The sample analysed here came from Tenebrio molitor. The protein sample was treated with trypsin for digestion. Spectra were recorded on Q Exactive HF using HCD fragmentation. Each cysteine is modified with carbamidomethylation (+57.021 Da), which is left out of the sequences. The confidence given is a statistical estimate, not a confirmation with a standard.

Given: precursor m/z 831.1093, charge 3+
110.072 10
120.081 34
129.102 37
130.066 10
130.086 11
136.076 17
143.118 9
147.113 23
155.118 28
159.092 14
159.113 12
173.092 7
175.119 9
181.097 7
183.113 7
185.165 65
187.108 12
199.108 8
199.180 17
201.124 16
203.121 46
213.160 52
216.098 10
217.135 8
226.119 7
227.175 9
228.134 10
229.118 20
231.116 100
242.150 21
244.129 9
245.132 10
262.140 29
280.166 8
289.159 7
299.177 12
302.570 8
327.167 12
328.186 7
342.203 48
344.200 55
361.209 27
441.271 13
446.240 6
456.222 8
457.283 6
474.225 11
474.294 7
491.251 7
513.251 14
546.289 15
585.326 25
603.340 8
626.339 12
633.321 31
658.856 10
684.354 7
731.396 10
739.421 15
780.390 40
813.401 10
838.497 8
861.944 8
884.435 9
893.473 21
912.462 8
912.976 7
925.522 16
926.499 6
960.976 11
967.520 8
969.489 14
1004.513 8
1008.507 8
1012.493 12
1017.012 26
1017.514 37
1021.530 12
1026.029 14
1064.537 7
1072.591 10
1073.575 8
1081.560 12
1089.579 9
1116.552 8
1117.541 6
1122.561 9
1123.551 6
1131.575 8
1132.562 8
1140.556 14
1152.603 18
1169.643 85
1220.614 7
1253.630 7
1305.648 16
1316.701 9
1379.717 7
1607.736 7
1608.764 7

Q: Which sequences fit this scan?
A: {"IVEVLNTNTQNLANHVQEIVDK": "secure, 99%"}

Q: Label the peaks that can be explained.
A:
185.165,a2
213.160,b2
342.203,b3
129.102,y1-H2O
1017.514,y18-NH3++
262.140,y2
361.209,y3
585.326,y5-H2O
147.113,y1
1152.603,y10
969.489,y17++
1026.029,y18++
441.271,b4
1081.560,y9
130.086,y1-NH3
960.976,y17-NH3++
731.396,y6
110.072,imm H
244.129,y2-H2O
912.462,y16++
861.944,y15++
967.520,y8
603.340,y5
1131.575,y20-NH3++
328.186,int VEV
1064.537,y9-NH3
474.294,y4
1379.717,y12
Probable co-eluting peptide: SVGTFPFSVILSHNR, charge 2, m/z 830.95; its peaks: y1 175.119, b2 187.108, y4 513.251, y5 626.339, y6 739.421, y8 925.522, y9 1072.591, y10 1169.643